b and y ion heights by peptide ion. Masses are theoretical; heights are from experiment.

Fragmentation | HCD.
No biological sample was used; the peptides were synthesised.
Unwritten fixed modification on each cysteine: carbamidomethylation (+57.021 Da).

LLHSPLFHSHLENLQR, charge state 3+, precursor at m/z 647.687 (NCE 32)
m/z=175.119 I=170 id=y1
m/z=227.175 I=70 id=b2
m/z=303.178 I=40 id=y2
m/z=364.234 I=430 id=b3
m/z=416.262 I=30 id=y3
m/z=451.266 I=130 id=b4
m/z=455.249 I=180 id=y7(2+)
m/z=473.269 I=10 id=b8(2+)
m/z=498.765 I=160 id=y8(2+)
m/z=516.785 I=20 id=b9(2+)
m/z=530.305 I=160 id=y4
m/z=567.294 I=220 id=y9(2+)
m/z=585.314 I=20 id=b10(2+)
m/z=640.828 I=230 id=y10(2+)
m/z=659.347 I=330 id=y5
m/z=697.370 I=90 id=y11(2+)
m/z=745.897 I=1000 id=y12(2+)
m/z=763.399 I=20 id=b13(2+)
m/z=772.431 I=390 id=y6
m/z=789.413 I=770 id=y13(2+)
m/z=808.472 I=40 id=b7
m/z=819.941 I=10 id=b14(2+)
m/z=857.942 I=210 id=y14(2+)
m/z=909.490 I=260 id=y7
m/z=914.484 I=10 id=y15(2+)
m/z=945.531 I=20 id=b8
m/z=996.522 I=360 id=y8
m/z=1032.562 I=10 id=b9
m/z=1133.581 I=180 id=y9
m/z=1280.649 I=70 id=y10
m/z=1393.734 I=20 id=y11
m/z=1490.786 I=40 id=y12

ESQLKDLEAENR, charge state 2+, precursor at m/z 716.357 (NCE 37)
m/z=175.119 I=160 id=y1
m/z=217.082 I=30 id=b2
m/z=289.162 I=380 id=y2
m/z=345.140 I=220 id=b3
m/z=418.204 I=70 id=y3
m/z=458.225 I=30 id=b4
m/z=487.749 I=120 id=y8(2+)
m/z=489.242 I=400 id=y4
m/z=544.291 I=30 id=y9(2+)
m/z=618.284 I=280 id=y5
m/z=651.836 I=60 id=y11(2+)
m/z=701.346 I=40 id=b6
m/z=731.368 I=690 id=y6
m/z=814.430 I=10 id=b7
m/z=846.395 I=1000 id=y7
m/z=974.490 I=690 id=y8
m/z=1087.574 I=330 id=y9
m/z=1215.633 I=20 id=y10

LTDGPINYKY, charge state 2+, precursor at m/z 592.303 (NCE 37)
m/z=182.081 I=230 id=y1
m/z=215.139 I=570 id=b2
m/z=310.176 I=1000 id=y2
m/z=330.166 I=30 id=b3
m/z=387.187 I=40 id=b4
m/z=399.213 I=100 id=y6(2+)
m/z=427.724 I=20 id=y7(2+)
m/z=473.239 I=470 id=y3
m/z=484.240 I=120 id=b5
m/z=485.237 I=30 id=y8(2+)
m/z=587.282 I=630 id=y4
m/z=700.366 I=80 id=y5
m/z=797.419 I=200 id=y6
m/z=854.441 I=430 id=y7
m/z=969.468 I=270 id=y8
m/z=1070.515 I=180 id=y9

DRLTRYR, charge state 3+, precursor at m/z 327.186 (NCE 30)
m/z=169.595 I=36 id=y2(2+)
m/z=175.119 I=393 id=y1
m/z=247.645 I=48 id=y3(2+)
m/z=272.135 I=298 id=b2
m/z=298.169 I=369 id=y4(2+)
m/z=321.688 I=286 id=b5(2+)
m/z=338.182 I=560 id=y2
m/z=354.711 I=1000 id=y5(2+)
m/z=385.219 I=143 id=b3
m/z=486.267 I=71 id=b4

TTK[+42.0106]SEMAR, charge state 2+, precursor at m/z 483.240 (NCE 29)
m/z=203.103 I=220 id=b2
m/z=246.156 I=50 id=y2
m/z=377.197 I=120 id=y3
m/z=382.192 I=290 id=y6(2+)
m/z=432.716 I=210 id=y7(2+)
m/z=460.240 I=20 id=b4
m/z=506.239 I=200 id=y4
m/z=593.271 I=1000 id=y5
m/z=763.377 I=900 id=y6
m/z=864.424 I=110 id=y7

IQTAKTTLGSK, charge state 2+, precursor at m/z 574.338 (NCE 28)
m/z=147.113 I=100 id=y1
m/z=234.145 I=70 id=y2
m/z=242.150 I=720 id=b2
m/z=291.166 I=120 id=y3
m/z=343.198 I=140 id=b3
m/z=367.724 I=10 id=y7(2+)
m/z=404.250 I=40 id=y4
m/z=414.235 I=40 id=b4
m/z=453.766 I=360 id=y9(2+)
m/z=501.285 I=10 id=b10(2+)
m/z=505.298 I=50 id=y5
m/z=517.796 I=620 id=y10(2+)
m/z=542.330 I=10 id=b5
m/z=606.346 I=160 id=y6
m/z=643.377 I=10 id=b6
m/z=734.441 I=150 id=y7
m/z=805.478 I=230 id=y8
m/z=857.509 I=30 id=b8
m/z=906.525 I=1000 id=y9
m/z=914.531 I=20 id=b9
m/z=1001.563 I=30 id=b10
m/z=1034.584 I=40 id=y10

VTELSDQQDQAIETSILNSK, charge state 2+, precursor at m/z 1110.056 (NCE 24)
m/z=147.113 I=60 id=y1
m/z=201.123 I=90 id=b2
m/z=234.145 I=240 id=y2
m/z=330.166 I=320 id=b3
m/z=348.188 I=550 id=y3
m/z=443.250 I=220 id=b4
m/z=461.272 I=780 id=y4
m/z=530.282 I=60 id=b5
m/z=574.356 I=170 id=y5
m/z=645.309 I=120 id=b6
m/z=661.388 I=440 id=y6
m/z=762.436 I=450 id=y7
m/z=773.368 I=140 id=b7
m/z=787.905 I=60 id=y14(2+)
m/z=888.934 I=50 id=y16(2+)
m/z=891.478 I=1000 id=y8
m/z=901.426 I=180 id=b8
m/z=945.476 I=210 id=y17(2+)
m/z=1004.562 I=490 id=y9
m/z=1009.997 I=180 id=y18(2+)
m/z=1016.453 I=170 id=b9
m/z=1075.599 I=410 id=y10
m/z=1144.512 I=150 id=b10
m/z=1203.658 I=160 id=y11
m/z=1215.549 I=280 id=b11
m/z=1318.685 I=410 id=y12
m/z=1328.633 I=220 id=b12
m/z=1446.743 I=310 id=y13
m/z=1457.675 I=140 id=b13
m/z=1558.723 I=50 id=b14
m/z=1574.802 I=130 id=y14
m/z=1689.829 I=190 id=y15
m/z=1758.839 I=90 id=b16
m/z=1776.861 I=230 id=y16
m/z=1871.923 I=50 id=b17
m/z=1985.966 I=50 id=b18